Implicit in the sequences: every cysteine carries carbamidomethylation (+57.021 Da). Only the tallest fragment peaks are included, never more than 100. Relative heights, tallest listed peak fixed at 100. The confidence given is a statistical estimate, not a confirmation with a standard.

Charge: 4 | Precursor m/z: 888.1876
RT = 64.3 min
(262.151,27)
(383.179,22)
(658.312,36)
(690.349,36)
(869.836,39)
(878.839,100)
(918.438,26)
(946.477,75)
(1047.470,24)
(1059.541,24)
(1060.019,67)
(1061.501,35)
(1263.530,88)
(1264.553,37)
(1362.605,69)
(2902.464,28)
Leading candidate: KGDSVTTSGLDGQSVEGVSVGKVVSEENNSNNLSR (60%) / something else (40%)
Precursor neutral mass: 3548.721 Da
Ion assignments:
262.151  y2
658.312  b14-H2O²⁺
690.349  y6
918.438  y8
946.477  b10
1047.470  y9
1059.541  y20²⁺
1061.501  b11
1263.530  y11
1362.605  y12

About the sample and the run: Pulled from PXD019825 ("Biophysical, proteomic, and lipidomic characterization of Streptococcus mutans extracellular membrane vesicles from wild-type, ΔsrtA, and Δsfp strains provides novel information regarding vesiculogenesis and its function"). The sample was obtained from Streptococcus mutans serotype C. The sample: material: cytoplasmic membrane; medium: Terleckyj defined medium; genotype: srtA deletion. enzyme=trypsin. Run on Q Exactive HF.